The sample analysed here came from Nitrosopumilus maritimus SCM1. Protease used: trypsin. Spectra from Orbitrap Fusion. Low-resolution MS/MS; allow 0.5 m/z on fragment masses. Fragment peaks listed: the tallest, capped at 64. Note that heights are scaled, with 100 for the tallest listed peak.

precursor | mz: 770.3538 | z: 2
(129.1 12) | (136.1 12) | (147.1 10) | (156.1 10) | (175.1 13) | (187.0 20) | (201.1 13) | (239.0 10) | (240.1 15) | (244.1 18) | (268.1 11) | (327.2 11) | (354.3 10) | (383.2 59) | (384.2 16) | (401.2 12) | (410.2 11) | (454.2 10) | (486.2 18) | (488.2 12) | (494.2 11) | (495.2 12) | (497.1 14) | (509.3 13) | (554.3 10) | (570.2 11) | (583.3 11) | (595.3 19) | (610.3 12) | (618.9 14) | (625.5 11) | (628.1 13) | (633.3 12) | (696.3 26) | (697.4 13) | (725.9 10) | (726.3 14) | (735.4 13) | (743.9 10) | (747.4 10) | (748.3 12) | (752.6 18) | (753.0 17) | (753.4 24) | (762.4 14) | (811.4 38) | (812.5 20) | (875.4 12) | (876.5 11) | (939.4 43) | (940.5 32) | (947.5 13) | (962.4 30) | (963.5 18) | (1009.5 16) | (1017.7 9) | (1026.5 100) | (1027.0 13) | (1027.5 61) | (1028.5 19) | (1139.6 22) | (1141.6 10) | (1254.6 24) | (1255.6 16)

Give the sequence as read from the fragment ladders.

Precursor neutral mass is 1538.693 Da (m/z 770.3538, charge state 2+).

Take water plus a proton (19.018) as the start and read the y series from the C-terminus:
y1 175.1: +156.1 = R
y? 494.2: +319.1 = tentatively R + Y, order unknown
y? 595.3: +101.1 = T
y? 696.3: +101.0 = T
y? 811.4: +115.1 = D
y? 939.4: +128.0 = K/Q
y? 1026.5: +87.1 = S
y? 1139.6: +113.1 = L/I
y? 1254.6: +115.0 = D
MH+ minus the last y ion: 285.1 = tentatively E + R, or V + W, order unknown

b series, read from the N-terminus, starting from a proton (1.007):
b? 187.0: +186.0 = tentatively W, or A + D, or E + G, or S + V, order unknown
b? 401.2: +214.2 = tentatively D + V, or L/I + T, order unknown

b 187.0 plus y 1254.6 differs from the neutral mass plus two protons by 99.1 = V

From these steps alone: {186.0}VDLS(K/Q)DTT{319.1}R. L is written for L/I.

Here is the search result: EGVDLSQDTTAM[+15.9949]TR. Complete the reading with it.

EG accounts for the 186.0 gap (calc. 186.064).
AM[+15.9949]T accounts for the 319.1 gap (calc. 319.120).
Calculated mass 1538.688 Da; observed 1538.693 Da.

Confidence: 0.99
Fragment matches:
1026.5: y9
383.2: b4-H2O
939.4: y8
811.4: y7
940.5: y8 isotope
696.3: y6
1254.6: y11
1139.6: y10
812.5: y7 isotope
187.0: b2
595.3: y5
486.2: a5
1255.6: y11 isotope
1009.5: y9-NH3
384.2: b4-H2O isotope
697.4: y6 isotope
175.1: y1
401.2: b4
494.2: y4
268.1: b3-H2O
583.3: b6-H2O